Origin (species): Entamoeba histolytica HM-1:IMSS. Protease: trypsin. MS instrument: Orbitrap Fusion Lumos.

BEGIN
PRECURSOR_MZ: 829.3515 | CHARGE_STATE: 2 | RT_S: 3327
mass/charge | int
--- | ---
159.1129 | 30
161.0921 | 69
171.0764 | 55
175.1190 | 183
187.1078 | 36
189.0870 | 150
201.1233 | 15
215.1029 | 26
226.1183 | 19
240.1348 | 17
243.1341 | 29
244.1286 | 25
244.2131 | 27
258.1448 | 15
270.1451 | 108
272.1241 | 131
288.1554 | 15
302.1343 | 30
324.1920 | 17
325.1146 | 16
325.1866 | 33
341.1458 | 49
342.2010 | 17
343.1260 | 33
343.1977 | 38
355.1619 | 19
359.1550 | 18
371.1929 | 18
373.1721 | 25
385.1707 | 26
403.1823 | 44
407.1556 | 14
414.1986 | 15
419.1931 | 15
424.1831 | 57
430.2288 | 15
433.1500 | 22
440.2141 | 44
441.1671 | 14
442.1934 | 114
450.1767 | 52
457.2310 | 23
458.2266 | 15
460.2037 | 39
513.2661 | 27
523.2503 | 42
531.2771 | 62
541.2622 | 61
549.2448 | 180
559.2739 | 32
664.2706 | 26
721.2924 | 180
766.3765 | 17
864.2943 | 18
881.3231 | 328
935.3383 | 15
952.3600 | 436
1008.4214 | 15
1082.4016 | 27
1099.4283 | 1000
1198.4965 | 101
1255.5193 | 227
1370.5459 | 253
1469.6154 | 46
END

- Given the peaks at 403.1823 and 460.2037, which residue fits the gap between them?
  Difference 57.0214, in line with glycine (G) (residue mass 57.0215).

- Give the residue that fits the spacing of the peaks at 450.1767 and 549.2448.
  Spacing 99.0681 -> valine (V), residue mass 99.0684.

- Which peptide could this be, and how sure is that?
  TSVDGVFAC[Carbamidomethyl]GDVC[Carbamidomethyl]DR [99%]

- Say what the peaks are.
  - int. SV-CO, 159.1129
- a2+, 161.0921
- b2-H2O+, 171.0764
- y1+, 175.1190
- int. SV, 187.1078
- b2+, 189.0870
- int. VD, 215.1029
- b3-H2O+, 270.1451
- int. VDG, 272.1241
- b3+, 288.1554
- int. SVD, 302.1343
- int. SVDG, 359.1550
- int. VDGV, 371.1929
- b4-H2O+, 385.1707
- b4+, 403.1823
- int. DGVF, 419.1931
- y3-NH3+, 433.1500
- y7++, 441.1671
- b5-H2O+, 442.1934
- y3+, 450.1767
- b5+, 460.2037
- a6+, 531.2771
- b6-H2O+, 541.2622
- y4+, 549.2448
- b6+, 559.2739
- y5+, 664.2706
- y6+, 721.2924
- y7-NH3+, 864.2943
- y7+, 881.3231
- y8-NH3+, 935.3383
- y8+, 952.3600
- y9-NH3+, 1082.4016
- y9+, 1099.4283
- y10+, 1198.4965
- y11+, 1255.5193
- y12+, 1370.5459
- y13+, 1469.6154

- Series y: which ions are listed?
  y1, y3, y4, y5, y6, y7, y8, y9, y10, y11, y12 and y13.